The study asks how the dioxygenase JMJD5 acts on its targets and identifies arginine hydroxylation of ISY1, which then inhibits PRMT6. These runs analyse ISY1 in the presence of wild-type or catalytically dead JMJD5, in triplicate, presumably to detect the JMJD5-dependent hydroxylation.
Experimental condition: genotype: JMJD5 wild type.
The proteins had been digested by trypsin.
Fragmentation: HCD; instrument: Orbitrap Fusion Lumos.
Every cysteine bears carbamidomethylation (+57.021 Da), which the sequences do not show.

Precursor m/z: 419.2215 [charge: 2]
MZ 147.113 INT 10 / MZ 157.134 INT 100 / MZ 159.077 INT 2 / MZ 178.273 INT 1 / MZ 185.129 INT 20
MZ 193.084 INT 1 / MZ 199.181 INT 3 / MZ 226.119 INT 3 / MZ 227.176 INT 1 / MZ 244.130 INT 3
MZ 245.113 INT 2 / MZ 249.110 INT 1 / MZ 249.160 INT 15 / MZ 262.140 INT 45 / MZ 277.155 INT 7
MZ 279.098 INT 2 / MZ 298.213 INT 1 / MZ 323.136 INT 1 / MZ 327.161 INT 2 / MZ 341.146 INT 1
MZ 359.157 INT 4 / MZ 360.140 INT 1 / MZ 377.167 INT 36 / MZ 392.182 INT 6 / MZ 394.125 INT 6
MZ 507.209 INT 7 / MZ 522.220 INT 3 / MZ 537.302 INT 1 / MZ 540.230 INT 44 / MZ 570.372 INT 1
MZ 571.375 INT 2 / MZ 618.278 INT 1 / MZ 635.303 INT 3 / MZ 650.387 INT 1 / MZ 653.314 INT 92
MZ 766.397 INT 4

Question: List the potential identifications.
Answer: AILYDDK, 99%

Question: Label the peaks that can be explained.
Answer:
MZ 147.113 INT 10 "y1" / MZ 157.134 INT 100 "a2" / MZ 159.077 INT 2 "unknown" / MZ 178.273 INT 1 "unknown" / MZ 185.129 INT 20 "b2"
MZ 193.084 INT 1 "unknown" / MZ 199.181 INT 3 "IL-CO internal" / MZ 226.119 INT 3 "unknown" / MZ 227.176 INT 1 "IL internal" / MZ 244.130 INT 3 "y2-H2O"
MZ 245.113 INT 2 "y2-NH3" / MZ 249.110 INT 1 "unknown" / MZ 249.160 INT 15 "LY-CO internal" / MZ 262.140 INT 45 "y2" / MZ 277.155 INT 7 "LY internal"
MZ 279.098 INT 2 "YD internal" / MZ 298.213 INT 1 "b3" / MZ 323.136 INT 1 "unknown" / MZ 327.161 INT 2 "y5(2+)" / MZ 341.146 INT 1 "unknown"
MZ 359.157 INT 4 "y3-H2O" / MZ 360.140 INT 1 "y3-NH3" / MZ 377.167 INT 36 "y3" / MZ 392.182 INT 6 "LYD internal" / MZ 394.125 INT 6 "YDD internal"
MZ 507.209 INT 7 "LYDD internal" / MZ 522.220 INT 3 "y4-H2O" / MZ 537.302 INT 1 "unknown" / MZ 540.230 INT 44 "y4" / MZ 570.372 INT 1 "unknown"
MZ 571.375 INT 2 "unknown" / MZ 618.278 INT 1 "unknown" / MZ 635.303 INT 3 "y5-H2O" / MZ 650.387 INT 1 "unknown" / MZ 653.314 INT 92 "y5"
MZ 766.397 INT 4 "y6"